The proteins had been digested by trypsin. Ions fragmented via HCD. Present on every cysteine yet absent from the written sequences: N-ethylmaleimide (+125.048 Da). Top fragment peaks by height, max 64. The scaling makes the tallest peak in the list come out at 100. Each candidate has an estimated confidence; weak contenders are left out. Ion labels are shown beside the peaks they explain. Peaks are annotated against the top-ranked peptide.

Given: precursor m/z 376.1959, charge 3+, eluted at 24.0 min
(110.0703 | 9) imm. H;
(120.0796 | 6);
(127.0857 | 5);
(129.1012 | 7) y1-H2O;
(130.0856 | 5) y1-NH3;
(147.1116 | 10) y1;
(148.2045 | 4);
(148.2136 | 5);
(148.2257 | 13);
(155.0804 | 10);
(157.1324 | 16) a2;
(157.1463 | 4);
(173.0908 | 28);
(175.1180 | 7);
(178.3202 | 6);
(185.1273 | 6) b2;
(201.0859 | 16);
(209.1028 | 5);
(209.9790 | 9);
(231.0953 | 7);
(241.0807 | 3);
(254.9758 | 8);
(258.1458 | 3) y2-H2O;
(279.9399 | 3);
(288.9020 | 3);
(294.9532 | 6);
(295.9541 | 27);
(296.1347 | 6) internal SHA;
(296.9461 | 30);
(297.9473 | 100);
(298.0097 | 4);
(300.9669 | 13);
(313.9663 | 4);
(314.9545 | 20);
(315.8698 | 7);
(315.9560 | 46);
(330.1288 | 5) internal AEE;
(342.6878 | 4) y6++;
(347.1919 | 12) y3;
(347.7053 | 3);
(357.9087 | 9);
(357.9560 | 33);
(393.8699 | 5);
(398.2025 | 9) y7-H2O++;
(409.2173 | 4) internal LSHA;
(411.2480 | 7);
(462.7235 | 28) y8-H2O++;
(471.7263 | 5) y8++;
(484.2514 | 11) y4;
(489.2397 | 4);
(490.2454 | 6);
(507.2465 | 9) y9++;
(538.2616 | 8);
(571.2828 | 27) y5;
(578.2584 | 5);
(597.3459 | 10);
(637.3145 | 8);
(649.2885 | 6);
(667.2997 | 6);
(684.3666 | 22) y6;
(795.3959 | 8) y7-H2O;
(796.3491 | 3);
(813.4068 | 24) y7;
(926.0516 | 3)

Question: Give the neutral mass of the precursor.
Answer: Subtract 1.00728 from the m/z and multiply the result by 3: 1125.566 Da.

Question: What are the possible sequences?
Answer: LAEELSHAEK
Chance of being right: 99%

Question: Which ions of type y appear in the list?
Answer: y1, y3, y4, y5, y6, y7, y8 and y9.

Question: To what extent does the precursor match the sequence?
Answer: Using the theoretical m/z of 376.1961, one obtains an error of -0.6 ppm.